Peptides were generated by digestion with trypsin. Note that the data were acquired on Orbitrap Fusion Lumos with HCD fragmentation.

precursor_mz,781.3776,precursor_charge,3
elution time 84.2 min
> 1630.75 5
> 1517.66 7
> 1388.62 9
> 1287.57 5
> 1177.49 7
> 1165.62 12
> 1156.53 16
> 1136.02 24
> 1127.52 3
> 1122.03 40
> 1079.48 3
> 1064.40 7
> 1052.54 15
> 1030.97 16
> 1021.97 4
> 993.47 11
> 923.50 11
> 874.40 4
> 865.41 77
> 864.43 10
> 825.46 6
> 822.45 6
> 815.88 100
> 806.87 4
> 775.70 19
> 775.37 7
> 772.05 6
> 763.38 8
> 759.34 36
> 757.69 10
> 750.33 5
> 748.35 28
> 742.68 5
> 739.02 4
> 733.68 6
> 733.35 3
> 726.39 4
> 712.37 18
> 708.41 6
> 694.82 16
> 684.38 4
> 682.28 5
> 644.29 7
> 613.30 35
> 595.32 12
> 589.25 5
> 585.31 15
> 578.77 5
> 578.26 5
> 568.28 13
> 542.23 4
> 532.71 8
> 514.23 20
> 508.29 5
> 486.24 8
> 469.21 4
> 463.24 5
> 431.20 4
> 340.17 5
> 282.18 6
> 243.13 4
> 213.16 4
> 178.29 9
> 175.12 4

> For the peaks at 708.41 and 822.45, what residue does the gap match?
Here the gap is 114.04, a match for asparagine (N) with its residue mass of 114.04.

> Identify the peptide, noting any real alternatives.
{"M[Oxidation]KDEEWNDIIETNLSSVFR": "very strong"}

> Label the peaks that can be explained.
| m/z | ion |
|---|---|
| 175.12 | y1 |
| 508.29 | y4 |
| 532.71 | b8^2+ |
| 589.25 | b9^2+ |
| 595.32 | y5 |
| 708.41 | y6 |
| 775.37 | precursor-H2O^3+ |
| 775.70 | precursor-NH3^3+ |
| 822.45 | y7 |
| 874.40 | b14^2+ |
| 923.50 | y8 |
| 1052.54 | y9 |
| 1064.40 | b8 |
| 1165.62 | y10 |
| 1177.49 | b9 |